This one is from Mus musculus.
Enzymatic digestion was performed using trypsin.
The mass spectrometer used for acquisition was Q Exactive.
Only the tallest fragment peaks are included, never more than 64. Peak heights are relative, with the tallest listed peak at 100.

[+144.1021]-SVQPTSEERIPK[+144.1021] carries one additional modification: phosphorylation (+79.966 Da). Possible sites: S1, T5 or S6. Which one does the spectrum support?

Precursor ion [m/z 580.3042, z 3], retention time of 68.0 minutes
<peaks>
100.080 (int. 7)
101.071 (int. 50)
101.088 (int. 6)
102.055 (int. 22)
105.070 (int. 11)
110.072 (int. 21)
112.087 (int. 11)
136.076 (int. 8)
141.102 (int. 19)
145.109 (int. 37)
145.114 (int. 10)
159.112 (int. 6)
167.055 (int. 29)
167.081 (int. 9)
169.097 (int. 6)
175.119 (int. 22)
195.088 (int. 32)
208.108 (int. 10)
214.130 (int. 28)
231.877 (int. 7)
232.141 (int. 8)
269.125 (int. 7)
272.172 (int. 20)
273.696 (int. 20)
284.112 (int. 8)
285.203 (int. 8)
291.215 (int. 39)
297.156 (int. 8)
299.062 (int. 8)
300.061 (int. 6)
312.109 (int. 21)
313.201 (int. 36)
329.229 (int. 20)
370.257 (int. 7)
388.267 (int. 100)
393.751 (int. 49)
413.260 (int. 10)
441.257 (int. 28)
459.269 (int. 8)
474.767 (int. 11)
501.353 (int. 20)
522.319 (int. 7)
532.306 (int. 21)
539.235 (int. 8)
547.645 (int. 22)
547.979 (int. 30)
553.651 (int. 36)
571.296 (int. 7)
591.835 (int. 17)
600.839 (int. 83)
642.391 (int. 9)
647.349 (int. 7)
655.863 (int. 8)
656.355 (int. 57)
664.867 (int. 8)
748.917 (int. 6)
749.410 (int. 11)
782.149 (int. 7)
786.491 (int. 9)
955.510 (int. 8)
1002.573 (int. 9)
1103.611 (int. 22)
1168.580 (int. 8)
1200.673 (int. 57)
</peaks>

Fits S1, not T5: y(9)^2 at 600.839, y(8) at 1103.611 and y(9) at 1200.673. Modification at S1 explains y(9)^2 at 600.839, y(8) at 1103.611 and y(9) at 1200.673; modification at S6 does not. The location is S1: [+144.1021]-S[+79.9663]VQPTSEERIPK[+144.1021].

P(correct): 99%
Labelled peaks:
291.215 y(1)
388.267 y(2)
501.353 y(3)
329.229 y(4)^2
786.491 y(5)
393.751 y(5)^2
1002.573 y(7)
1103.611 y(8)
1200.673 y(9)
600.839 y(9)^2
664.867 y(10)^2
312.109 b(1)
539.235 b(3)
370.257 y(2)-H2O
591.835 y(9)-H2O^2
655.863 y(10)-H2O^2
656.355 y(10)-NH3^2
313.201 b(2)-H3PO4
441.257 b(3)-H3PO4
284.112 a(1)
547.645 precursor-H3PO4^3
101.071 Imm-Q
102.055 Imm-E
112.087 Imm-R-NH3
145.109 intact tag
547.979 precursor-H3PO4^3 isotope